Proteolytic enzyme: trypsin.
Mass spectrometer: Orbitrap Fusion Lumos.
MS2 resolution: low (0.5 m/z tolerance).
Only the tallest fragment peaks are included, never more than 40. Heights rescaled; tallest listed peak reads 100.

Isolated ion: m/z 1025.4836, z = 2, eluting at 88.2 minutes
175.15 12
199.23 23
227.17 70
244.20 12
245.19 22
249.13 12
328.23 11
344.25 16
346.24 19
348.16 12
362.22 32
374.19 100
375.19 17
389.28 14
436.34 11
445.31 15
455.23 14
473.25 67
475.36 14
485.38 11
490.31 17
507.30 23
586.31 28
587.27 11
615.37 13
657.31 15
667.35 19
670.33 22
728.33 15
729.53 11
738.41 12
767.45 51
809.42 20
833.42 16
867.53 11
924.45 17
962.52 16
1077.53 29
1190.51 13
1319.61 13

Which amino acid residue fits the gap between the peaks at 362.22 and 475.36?
Observed difference: 113.14. Matching residue: leucine or isoleucine (L/I). Residue mass: 113.08.

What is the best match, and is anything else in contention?
- ITM[Oxidation]LQQEIDEYYANFR | secure, 99%

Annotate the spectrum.
b3 362.22
y8 1077.53
b5-NH3 586.31
y4 507.30
y5 670.33
y4-NH3 490.31
y7 962.52
y6 833.42
b3-H2O 344.25
b4 475.36
y10 1319.61
y9 1190.51
y1 175.15
y3 436.34
b5-NH3 iso1 587.27

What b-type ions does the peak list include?
b3 and b4.

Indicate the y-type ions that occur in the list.
y1, y3, y4, y5, y6, y7, y8, y9 and y10.

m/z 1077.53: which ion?
m/z 1077.53 = y8; the last 8 residues (DEYYANFR), charge 1+.